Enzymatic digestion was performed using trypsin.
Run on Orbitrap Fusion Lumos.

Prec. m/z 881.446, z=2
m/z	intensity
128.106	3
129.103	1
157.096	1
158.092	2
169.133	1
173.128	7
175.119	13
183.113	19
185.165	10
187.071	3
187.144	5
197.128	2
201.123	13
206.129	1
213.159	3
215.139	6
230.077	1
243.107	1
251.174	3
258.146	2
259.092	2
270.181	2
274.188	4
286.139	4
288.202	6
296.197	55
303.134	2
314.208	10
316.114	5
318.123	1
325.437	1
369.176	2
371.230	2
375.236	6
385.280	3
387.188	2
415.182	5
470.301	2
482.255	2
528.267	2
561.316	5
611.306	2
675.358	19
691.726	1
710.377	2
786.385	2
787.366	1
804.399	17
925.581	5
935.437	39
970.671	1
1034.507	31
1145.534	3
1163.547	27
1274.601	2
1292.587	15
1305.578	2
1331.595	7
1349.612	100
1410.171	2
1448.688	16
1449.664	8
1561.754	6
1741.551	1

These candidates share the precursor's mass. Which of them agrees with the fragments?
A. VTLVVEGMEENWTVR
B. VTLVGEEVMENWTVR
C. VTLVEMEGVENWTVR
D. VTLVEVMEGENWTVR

Candidate B, VTLVGEEVMENWTVR. Totals of matched b and y ions: 11 for A, 16 for B, 11 for C and 11 for D.

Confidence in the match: almost certain, 99%
Explained peaks:
mz,ion
175.119,y1
274.188,y2
375.236,y3
561.316,y4
675.358,y5
804.399,y6
935.437,y7
1034.507,y8
1163.547,y9
1292.587,y10
1349.612,y11
1448.688,y12
1561.754,y13
201.123,b2
314.208,b3
470.301,b5
158.092,y1-NH3
786.385,y6-H2O
787.366,y6-NH3
1145.534,y9-H2O
1274.601,y10-H2O
1331.595,y11-H2O
183.113,b2-H2O
296.197,b3-H2O
710.377,b7-H2O
173.128,a2
129.103,internal-VG-CO
157.096,internal-VG
185.165,internal-LV-CO
187.071,internal-GE
187.144,internal-TL-CO
197.128,internal-TL-H2O
213.159,internal-LV
215.139,internal-TL
259.092,internal-EE
270.181,internal-LVG
286.139,internal-VGE
316.114,internal-GEE
371.230,internal-TLVG
415.182,internal-VGEE